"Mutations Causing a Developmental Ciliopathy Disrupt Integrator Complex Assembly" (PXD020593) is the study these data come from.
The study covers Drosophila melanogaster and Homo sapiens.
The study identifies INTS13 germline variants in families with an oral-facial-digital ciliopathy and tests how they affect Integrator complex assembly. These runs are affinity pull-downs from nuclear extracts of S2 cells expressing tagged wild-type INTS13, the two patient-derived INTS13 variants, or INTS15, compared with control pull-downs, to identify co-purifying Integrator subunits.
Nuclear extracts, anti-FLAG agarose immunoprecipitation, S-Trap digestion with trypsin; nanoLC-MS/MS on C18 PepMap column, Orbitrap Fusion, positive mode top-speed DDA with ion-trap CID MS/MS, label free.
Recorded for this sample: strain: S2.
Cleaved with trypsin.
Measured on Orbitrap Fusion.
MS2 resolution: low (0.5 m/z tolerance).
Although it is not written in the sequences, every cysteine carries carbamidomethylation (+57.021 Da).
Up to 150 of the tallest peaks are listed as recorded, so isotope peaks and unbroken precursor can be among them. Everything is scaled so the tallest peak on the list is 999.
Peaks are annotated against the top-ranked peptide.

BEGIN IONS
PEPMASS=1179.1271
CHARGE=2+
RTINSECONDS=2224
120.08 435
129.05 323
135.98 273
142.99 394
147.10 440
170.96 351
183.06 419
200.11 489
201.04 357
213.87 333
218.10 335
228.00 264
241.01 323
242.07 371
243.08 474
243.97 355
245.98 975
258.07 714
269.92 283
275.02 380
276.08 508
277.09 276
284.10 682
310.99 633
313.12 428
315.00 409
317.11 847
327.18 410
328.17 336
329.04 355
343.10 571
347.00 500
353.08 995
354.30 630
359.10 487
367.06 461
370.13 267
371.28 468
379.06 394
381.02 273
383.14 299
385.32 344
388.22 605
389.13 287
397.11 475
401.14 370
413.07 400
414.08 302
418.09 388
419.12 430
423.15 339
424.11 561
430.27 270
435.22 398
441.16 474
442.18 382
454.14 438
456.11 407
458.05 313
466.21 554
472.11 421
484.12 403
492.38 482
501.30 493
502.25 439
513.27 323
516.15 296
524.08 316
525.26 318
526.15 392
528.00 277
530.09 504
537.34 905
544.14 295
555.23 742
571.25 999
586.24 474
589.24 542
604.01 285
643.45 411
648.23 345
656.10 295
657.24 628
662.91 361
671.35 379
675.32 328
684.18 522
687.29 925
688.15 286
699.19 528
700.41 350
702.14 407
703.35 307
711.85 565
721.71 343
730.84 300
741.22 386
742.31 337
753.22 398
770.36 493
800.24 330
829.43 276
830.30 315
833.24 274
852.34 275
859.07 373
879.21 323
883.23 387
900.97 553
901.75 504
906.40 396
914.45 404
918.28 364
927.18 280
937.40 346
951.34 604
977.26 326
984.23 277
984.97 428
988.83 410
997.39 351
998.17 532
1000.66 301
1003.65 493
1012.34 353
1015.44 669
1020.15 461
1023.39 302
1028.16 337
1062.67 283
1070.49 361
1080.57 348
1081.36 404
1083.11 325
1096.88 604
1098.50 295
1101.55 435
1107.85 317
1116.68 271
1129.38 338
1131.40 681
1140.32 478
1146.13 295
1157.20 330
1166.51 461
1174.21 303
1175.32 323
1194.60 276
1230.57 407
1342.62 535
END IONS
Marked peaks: 353.08 = b4-H2O | 245.98 = y2 | 687.29 = y6 | 317.11 = y3 | 555.23 = b6 | 284.10 = b3 | 1015.44 = b10 | 388.22 = y4 | 466.21 = b5-H2O | 1342.62 = y12 | 501.30 = y5 | 147.10 = y1 | 120.08 = immonium F | 484.12 = b5 | 142.99 = a2 | 170.96 = b2 | 830.30 = b8 | 688.15 = y6 iso1 | 370.13 = y4-H2O | 228.00 = y2-H2O
ID: GILSLAFQANPNSEDIWLAAVK (high, 99%)
Modifications: none | Formula: C108H169N27O32 | Error: -1.3 ppm | Explained intensity: 18% | Bonds covered: 12 of 21 | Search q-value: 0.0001 | Organism: Drosophila melanogaster | Precursor neutral mass: 2356.240 Da | Stretches of unproven order: G1-I2, S4-L5, F7-Q8, A9-N10, P11-I16